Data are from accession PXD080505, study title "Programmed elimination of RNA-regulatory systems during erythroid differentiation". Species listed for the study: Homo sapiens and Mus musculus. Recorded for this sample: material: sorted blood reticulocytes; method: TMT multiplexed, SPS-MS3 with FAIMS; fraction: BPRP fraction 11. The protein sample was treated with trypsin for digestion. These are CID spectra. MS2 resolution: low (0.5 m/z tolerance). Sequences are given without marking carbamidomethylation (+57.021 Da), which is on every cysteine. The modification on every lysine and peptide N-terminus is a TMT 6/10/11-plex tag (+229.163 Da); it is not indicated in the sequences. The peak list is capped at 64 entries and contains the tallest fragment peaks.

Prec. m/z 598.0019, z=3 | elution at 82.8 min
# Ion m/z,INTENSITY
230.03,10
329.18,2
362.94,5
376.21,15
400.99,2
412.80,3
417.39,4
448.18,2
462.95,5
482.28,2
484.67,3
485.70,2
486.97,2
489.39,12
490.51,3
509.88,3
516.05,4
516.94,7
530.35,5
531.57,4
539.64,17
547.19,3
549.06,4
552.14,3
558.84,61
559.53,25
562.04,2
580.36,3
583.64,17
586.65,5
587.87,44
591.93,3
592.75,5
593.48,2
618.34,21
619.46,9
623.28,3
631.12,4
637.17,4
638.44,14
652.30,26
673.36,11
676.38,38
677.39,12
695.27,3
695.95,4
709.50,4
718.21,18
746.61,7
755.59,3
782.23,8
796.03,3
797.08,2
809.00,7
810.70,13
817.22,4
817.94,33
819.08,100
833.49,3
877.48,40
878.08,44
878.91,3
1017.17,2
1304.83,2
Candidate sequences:
1. AFVEFLTDEIK with a sodium ion in place of a proton (+21.982 Da) (unlocalised) - 0.90
Source protein: Complement component 1 Q subcomponent-binding protein, mitochondrial (C1qbp, O35658)
Protein positions: 78-88
Species: Mus musculus
Precursor neutral mass: 1790.984 Da
Marked peaks:
mz,ion
376.21,y1
448.18,b2
489.39,y2
490.51,y2 M+1
547.19,b3
558.84,y7++
587.87,b8++
618.34,y3
619.46,y3 M+1
623.28,y8++
652.30,b9++
673.36,y9++
676.38,b4
677.39,b4 M+1
746.61,y10++